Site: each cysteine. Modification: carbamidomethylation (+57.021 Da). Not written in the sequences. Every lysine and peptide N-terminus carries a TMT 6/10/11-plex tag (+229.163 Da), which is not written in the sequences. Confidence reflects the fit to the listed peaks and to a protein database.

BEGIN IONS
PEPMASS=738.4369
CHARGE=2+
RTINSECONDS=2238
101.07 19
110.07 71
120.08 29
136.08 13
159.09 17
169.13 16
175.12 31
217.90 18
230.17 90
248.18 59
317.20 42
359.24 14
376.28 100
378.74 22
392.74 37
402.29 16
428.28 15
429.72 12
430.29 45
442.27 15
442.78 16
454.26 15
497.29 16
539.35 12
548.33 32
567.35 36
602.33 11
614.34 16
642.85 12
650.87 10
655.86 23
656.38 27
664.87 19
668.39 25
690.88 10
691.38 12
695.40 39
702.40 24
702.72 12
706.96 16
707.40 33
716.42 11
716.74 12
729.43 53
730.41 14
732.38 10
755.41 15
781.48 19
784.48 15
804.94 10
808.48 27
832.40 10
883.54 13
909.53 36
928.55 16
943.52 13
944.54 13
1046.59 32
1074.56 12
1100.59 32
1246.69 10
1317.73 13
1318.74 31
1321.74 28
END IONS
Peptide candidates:
1. SIHTLFGDK [0.80]
2. SLHTLFGDK [0.20]
Precursor neutral mass: 1474.859 Da
What each peak is, assuming the first:
mz,ion
376.28,y1
548.33,y3
695.40,y4
808.48,y5
909.53,y6
1046.59,y7
317.20,b1
430.29,b2
567.35,b3
668.39,b4
781.48,b5
928.55,b6
1100.59,b8
402.29,a2
539.35,a3
729.43,p-H2O++
110.07,immonium H
120.08,immonium F
230.17,cleaved tag

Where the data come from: The specimen is from Rattus norvegicus. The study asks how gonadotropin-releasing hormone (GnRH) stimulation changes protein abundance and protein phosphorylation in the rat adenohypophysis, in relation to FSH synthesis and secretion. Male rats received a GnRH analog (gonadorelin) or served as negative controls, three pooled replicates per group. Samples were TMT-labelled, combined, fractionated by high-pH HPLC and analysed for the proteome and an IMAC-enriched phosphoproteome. Sample conditions: material: adenohypophysis; multiplexed conditions: negative control and GnRH (gonadorelin) treated. Digestion: trypsin. Instrument and fragmentation method: Q Exactive HF, HCD.